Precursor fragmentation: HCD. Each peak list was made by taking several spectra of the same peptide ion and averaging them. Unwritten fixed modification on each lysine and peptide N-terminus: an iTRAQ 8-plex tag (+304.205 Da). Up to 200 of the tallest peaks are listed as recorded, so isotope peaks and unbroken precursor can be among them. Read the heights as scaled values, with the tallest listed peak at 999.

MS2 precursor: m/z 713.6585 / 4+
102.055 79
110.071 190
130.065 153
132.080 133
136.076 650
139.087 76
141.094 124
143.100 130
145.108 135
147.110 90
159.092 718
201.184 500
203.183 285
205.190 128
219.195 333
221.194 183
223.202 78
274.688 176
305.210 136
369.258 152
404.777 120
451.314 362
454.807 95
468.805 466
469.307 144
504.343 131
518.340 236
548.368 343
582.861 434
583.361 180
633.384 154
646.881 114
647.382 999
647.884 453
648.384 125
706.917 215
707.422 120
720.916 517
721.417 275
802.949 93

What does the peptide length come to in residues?
Number of residues: 16.

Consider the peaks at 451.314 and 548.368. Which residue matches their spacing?
For a gap of 97.054, the match is proline (P), with residue mass 97.053.

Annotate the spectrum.
- 451.314: y1
- 548.368: y2
- 274.688: y2++
- 369.258: b1++
- 404.777: b2++
- 468.805: b3++
- 518.340: b4++
- 582.861: b5++
- 647.382: b6++
- 720.916: b7++
- 102.055: immonium E
- 136.076: immonium Y
- 159.092: immonium W
- 305.210: intact tag
- 469.307: b3++ 13C
- 583.361: b5++ 13C
- 647.884: b6++ 13C
- 648.384: b6++ 13C2
- 721.417: b7++ 13C

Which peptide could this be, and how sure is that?
1) KAQVEEFYVITWNSPK - very high, 99%

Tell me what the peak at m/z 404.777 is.
m/z 404.777: b2++, the first 2 residues (KA), charge 2+.